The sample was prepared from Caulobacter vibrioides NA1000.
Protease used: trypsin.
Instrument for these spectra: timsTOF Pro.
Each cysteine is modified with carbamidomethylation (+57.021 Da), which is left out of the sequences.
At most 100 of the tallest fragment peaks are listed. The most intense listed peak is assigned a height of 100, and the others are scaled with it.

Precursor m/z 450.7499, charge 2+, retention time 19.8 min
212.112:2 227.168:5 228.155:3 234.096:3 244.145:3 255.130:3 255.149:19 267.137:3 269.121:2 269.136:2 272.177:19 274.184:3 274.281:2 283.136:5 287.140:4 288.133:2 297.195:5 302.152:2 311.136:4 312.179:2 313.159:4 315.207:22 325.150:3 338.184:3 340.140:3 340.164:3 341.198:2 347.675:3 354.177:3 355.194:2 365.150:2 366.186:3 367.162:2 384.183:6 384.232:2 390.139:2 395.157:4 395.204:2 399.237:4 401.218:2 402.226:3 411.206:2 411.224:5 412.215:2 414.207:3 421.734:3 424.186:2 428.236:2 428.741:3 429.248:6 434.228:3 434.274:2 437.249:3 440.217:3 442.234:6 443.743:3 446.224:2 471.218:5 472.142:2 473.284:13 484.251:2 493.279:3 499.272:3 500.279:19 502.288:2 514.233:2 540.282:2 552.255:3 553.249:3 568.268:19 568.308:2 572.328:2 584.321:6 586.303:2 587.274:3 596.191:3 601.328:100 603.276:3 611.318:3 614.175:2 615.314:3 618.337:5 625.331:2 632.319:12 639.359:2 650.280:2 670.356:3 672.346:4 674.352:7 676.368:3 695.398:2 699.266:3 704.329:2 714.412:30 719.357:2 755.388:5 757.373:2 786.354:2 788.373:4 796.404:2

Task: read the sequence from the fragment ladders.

Charge 2+ and m/z 450.7499 put the neutral mass of the precursor at 899.485 Da.

From a start of water plus a proton (19.018), the y ions read from the C-terminal end:
y ion 315.207: +296.189 = a gap (residues unknown)
y ion 429.248: +114.041 = N
y ion 500.279: +71.031 = A
y ion 601.328: +101.049 = T
y ion 714.412: +113.084 = L/I
Beyond the last y ion, up to the whole peptide (MH+): 186.08 = W

The b-ion series, read from the N-terminus, with a start of 1.007 (one proton):
b ion 401.218: +400.211 = a gap (residues unknown)
b ion 586.303: +185.085 = maybe A + N, or G + Q; order not shown
Last b ion to whole peptide (MH+, less water): 296.18 = a gap (residues unknown)

That gives WLTAN{296.189}; these steps do not settle the rest. I and L are not distinguished.

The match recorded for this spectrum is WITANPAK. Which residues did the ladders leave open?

296.189: PAK, 296.185 by calculation
Calculated mass 899.487 Da; observed 899.485 Da.

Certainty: 98%
Fragment ions: 601.328 y6; 714.412 y7; 315.207 y3; 272.177 a2; 500.279 y5; 429.248 y4; 442.234 precursor-NH3++; 354.177 internal ANPA; 401.218 b3; 412.215 y4-NH3; 586.303 b5